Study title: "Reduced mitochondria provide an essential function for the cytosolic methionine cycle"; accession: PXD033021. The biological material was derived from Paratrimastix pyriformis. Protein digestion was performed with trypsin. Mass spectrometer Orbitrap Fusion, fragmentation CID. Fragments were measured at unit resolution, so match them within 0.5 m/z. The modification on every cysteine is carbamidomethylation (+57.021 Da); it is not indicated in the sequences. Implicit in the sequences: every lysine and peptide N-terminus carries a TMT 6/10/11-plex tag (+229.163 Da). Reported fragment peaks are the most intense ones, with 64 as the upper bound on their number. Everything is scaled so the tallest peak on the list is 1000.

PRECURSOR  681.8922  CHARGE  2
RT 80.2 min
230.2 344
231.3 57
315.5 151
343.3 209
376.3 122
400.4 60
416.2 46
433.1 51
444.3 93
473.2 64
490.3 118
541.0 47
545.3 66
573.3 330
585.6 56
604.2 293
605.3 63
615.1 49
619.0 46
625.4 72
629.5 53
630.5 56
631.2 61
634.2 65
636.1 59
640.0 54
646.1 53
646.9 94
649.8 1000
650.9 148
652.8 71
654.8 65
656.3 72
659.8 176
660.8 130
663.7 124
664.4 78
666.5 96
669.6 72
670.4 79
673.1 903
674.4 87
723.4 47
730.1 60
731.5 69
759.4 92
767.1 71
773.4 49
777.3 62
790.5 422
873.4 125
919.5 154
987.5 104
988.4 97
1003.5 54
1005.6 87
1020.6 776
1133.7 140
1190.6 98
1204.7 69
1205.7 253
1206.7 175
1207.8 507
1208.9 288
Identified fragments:
343.3 b1
376.3 y1
444.3 b2
473.2 y2-NH3
490.3 y2
545.3 a3
573.3 b3
673.1 prec-H2O^2
731.5 a4
759.4 b4
773.4 y4-NH3
790.5 y4
873.4 b5
919.5 y5
987.5 b6
1003.5 y6-NH3
1020.6 y6
Best hit: ITEWNNK [very strong]
Precursor mass error: -0.8 ppm | Bond coverage: 6 of 6 | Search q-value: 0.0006 | Protein: Dynein heavy chain 8 (PAPYR_5947, A0ABQ8ULL9) | Residues: 1086-1092 | Species: Paratrimastix pyriformis | Observed mass: 1361.770 Da | Order taken from the database: none